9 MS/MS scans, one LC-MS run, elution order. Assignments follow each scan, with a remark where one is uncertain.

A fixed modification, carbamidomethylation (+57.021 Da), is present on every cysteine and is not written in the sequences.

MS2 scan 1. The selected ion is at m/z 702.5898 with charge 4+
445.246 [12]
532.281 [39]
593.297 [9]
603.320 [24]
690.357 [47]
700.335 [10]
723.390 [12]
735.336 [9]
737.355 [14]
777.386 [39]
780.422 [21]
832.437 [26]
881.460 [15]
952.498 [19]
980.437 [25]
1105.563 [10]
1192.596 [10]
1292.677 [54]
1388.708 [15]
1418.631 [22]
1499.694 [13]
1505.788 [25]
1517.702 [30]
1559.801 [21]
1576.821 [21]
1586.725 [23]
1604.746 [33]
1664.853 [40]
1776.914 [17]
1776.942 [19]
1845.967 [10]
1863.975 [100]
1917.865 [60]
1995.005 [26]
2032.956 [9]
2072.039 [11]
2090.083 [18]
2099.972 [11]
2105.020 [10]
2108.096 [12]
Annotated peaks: 445.246 = y4; 532.281 = y5; 603.320 = y6; 690.357 = y7; 777.386 = y8; 1418.631 = b12; 1517.702 = b13; 1604.746 = b14; 1917.865 = b17; 593.297 = y12-H2O++; 737.355 = y15-NH3++; 1499.694 = b13-H2O; 1586.725 = b14-H2O; 2099.972 = b19-H2O
Peptide: SDKEQSGHYWVTVSPTDLSSASAAQR
Estimated probability: 0.90
Other possibilities: n/a

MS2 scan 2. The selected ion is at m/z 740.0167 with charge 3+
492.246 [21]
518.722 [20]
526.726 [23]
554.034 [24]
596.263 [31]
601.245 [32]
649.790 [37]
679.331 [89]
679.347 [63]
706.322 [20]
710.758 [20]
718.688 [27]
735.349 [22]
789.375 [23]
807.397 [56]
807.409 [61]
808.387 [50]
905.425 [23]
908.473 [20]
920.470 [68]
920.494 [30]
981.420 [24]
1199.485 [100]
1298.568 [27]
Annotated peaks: 679.331 = y7; 807.397 = y8; 920.470 = y9; 492.246 = b4; 981.420 = b9; 1199.485 = b11; 1298.568 = b12; 789.375 = y8-H2O
Peptide: YTINSEDSAAM[+15.9949]VIQSTSGATR
Estimated probability: 0.90
Other possibilities: n/a

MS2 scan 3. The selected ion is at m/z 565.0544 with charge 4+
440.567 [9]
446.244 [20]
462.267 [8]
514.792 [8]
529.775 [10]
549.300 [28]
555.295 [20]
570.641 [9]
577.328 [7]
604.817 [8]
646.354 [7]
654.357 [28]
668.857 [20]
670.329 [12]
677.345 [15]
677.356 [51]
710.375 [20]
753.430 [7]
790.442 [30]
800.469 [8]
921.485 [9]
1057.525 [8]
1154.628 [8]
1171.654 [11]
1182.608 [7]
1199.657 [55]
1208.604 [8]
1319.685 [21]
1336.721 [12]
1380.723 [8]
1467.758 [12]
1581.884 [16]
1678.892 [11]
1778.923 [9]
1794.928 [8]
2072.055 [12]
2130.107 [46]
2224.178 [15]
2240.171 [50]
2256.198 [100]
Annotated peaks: 462.267 = y4; 549.300 = y5; 677.356 = y6; 790.442 = y7; 921.485 = y8; 529.775 = y9++; 2072.055 = y18; 710.375 = y19+++; 1199.657 = b11; 1336.721 = b12; 668.857 = b12++; 446.244 = b12+++; 1467.758 = b13; 1319.685 = b12-NH3; 1778.923 = b16-NH3; 1171.654 = a11
Peptide: KGFNRPLVDTAHMLQSISSR
Estimated probability: 0.90
Other possibilities: n/a

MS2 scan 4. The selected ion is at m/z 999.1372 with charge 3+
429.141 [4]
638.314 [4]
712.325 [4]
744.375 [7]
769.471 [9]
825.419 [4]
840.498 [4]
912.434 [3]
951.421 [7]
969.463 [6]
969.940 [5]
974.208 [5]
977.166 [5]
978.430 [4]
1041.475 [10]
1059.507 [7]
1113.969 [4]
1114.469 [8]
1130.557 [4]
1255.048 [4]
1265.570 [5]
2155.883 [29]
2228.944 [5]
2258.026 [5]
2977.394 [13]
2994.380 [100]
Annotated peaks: 825.419 = y7; 912.434 = y8; 1059.507 = y9; 1130.557 = y10; 2155.883 = y20; 1113.969 = y21++; 769.471 = b6; 840.498 = b7; 744.375 = b13++; 2258.026 = b21; 1255.048 = y23-NH3++; 1114.469 = y21++ M+1
Peptide: KVELWIAPSSCTDSM[+15.9949]SGAFSSYSAELR
Estimated probability: 0.90
Other possibilities: n/a

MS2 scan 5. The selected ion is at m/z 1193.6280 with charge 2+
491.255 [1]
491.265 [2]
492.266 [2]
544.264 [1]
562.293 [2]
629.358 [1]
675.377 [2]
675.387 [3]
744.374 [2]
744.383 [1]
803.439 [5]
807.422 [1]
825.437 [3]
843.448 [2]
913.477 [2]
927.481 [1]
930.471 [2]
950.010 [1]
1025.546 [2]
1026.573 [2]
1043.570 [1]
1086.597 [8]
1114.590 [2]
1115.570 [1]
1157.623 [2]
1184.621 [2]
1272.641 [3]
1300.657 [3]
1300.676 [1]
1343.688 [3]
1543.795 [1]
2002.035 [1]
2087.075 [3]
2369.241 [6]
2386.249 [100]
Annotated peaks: 491.255 = y4; 562.293 = y5; 675.377 = y6; 803.439 = y7; 1086.597 = y10; 1157.623 = y11; 1272.641 = y12; 1343.688 = y13; 1543.795 = y15; 2087.075 = y20; 629.358 = b6; 744.374 = b7; 843.448 = b8; 930.471 = b9; 1043.570 = b10; 1114.590 = b11; 1300.657 = b13; 825.437 = b8-H2O; 1025.546 = b10-H2O; 1184.621 = precursor-H2O++; 2386.249 = precursor
Peptide: LSVSLEDVSLADAPSVQLASQTR
Estimated probability: 0.99
Other possibilities: n/a

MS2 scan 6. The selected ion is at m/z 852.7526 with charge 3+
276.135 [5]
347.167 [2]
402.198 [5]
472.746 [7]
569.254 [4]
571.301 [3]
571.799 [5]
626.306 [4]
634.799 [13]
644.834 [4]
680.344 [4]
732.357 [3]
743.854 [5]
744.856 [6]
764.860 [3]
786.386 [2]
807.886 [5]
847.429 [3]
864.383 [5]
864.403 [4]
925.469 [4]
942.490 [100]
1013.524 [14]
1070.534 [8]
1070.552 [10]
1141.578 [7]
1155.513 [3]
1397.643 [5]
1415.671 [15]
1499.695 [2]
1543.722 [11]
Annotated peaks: 732.357 = y6; 942.490 = y8; 1013.524 = y9; 1070.552 = y10; 1141.578 = y11; 571.301 = y11++; 644.834 = y12++; 402.198 = b4; 864.383 = b8; 1155.513 = b11; 1415.671 = b13; 1543.722 = b15; 925.469 = y8-NH3; 1397.643 = b13-H2O; 276.135 = FAG internal
Peptide: STNVSNNFGSFLFAGAPLDNDQIK
Estimated probability: 0.90
Other possibilities: n/a

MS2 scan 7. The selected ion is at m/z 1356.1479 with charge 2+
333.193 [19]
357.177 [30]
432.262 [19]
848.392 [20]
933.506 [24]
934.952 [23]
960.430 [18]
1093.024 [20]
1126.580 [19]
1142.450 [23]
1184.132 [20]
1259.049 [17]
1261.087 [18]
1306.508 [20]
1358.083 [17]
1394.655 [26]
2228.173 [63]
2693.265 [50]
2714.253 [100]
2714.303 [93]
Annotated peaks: 333.193 = y3; 432.262 = y4; 933.506 = y9; 1394.655 = y13; 357.177 = b4
Peptide: ADAVFDLDSGNVISDQMLDSSVVSAR
Estimated probability: 0.60
Other possibilities: n/a

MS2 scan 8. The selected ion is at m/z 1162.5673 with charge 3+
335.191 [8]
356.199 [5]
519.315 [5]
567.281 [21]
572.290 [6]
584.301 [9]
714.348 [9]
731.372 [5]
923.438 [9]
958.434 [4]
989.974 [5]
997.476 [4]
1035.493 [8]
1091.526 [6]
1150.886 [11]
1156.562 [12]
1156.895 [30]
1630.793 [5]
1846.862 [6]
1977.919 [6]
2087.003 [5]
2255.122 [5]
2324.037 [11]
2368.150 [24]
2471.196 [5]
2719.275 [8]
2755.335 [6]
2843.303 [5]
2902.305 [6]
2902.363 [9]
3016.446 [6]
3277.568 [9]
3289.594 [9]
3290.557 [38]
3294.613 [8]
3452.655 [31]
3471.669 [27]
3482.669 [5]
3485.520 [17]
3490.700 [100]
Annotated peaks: 1035.493 = y19++; 2368.150 = y23; 2755.335 = y27; 2902.363 = y28; 356.199 = b3; 584.301 = b5; 731.372 = b6; 567.281 = b5-NH3; 714.348 = b6-NH3; 1156.562 = precursor-H2O+++; 1156.895 = precursor-NH3+++
Peptide: QQVDLFNTATGGAIMLQSAAHQGDFSDVAFFAK
Estimated probability: 0.60
Other possibilities: n/a

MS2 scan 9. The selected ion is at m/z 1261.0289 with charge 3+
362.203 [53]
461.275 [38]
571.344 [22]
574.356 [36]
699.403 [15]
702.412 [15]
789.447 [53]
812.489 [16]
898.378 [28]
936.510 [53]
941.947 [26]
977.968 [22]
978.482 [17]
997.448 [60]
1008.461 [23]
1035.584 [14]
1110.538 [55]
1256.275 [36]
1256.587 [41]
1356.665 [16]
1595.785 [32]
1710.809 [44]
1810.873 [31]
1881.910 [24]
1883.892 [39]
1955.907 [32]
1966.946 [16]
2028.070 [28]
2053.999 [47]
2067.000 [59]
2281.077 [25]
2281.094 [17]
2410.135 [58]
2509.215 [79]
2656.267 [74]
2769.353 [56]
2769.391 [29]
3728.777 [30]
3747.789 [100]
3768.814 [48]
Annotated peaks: 571.344 = y5; 699.403 = y6; 812.489 = y7; 2028.070 = y20
Peptide: SAIAQALLDLFLNVNAVPASSTGEAMTLAVLQPVLDK
Estimated probability: 0.60
Other possibilities: n/a

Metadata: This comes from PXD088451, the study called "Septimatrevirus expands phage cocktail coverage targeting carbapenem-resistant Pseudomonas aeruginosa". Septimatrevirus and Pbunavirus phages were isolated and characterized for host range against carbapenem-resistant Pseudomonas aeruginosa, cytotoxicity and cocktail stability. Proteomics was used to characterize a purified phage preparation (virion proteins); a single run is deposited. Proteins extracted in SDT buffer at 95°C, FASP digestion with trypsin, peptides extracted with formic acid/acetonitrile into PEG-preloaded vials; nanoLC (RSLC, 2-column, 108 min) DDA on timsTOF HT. Proteins were digested with trypsin. Instrument for these spectra: timsTOF HT.